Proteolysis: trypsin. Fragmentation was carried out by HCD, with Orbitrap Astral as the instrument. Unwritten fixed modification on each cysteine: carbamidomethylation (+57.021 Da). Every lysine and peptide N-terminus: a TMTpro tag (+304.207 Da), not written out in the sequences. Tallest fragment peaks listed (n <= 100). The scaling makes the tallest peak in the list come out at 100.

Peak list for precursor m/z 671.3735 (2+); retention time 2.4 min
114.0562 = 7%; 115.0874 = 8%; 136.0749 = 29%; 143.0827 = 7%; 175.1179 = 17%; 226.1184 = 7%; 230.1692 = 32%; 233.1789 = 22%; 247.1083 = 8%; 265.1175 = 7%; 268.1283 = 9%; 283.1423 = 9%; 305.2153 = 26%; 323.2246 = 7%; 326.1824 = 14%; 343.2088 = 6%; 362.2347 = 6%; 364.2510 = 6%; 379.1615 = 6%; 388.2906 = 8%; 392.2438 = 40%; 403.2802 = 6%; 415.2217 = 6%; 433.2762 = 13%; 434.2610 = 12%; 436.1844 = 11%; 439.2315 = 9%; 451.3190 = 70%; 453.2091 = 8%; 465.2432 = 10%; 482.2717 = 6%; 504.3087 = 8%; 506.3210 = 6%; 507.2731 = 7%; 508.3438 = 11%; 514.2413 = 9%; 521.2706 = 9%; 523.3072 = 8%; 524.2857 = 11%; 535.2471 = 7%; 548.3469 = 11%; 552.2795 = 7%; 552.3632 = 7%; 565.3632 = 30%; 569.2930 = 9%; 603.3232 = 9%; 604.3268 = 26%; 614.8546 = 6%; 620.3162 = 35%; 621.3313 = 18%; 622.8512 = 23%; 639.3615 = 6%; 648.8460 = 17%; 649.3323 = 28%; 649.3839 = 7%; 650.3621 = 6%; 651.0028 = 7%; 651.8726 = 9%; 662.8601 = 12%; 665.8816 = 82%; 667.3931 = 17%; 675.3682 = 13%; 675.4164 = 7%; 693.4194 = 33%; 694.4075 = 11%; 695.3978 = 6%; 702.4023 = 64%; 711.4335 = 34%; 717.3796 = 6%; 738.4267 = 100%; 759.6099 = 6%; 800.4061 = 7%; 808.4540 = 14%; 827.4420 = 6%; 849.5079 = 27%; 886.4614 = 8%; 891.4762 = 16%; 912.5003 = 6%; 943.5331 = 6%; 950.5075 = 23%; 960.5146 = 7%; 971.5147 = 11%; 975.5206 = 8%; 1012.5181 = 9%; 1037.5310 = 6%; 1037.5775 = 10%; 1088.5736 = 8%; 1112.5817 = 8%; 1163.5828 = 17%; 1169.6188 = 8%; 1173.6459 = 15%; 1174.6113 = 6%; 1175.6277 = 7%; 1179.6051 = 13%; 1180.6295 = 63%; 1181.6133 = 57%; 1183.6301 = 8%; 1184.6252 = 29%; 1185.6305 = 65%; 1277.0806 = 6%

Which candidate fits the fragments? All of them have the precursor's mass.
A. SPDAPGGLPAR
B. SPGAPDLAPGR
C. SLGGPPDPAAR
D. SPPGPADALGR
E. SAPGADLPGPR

Best fit: A
Matches among the b and y ions: 9 for A, 3 for B, 3 for C, 3 for D and 3 for E.

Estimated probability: 99%
Peaks accounted for: 175.1179 is y1, 305.2153 is cleaved tag, 326.1824 is y3-NH3, 343.2088 is y3, 364.2510 is a1, 392.2438 is b1, 604.3268 is b3, 650.3621 is y7-NH3, 662.8601 is precursor-NH3++, 667.3931 is y7, 675.3682 is b4, 738.4267 is y8, 886.4614 is b7, 950.5075 is y10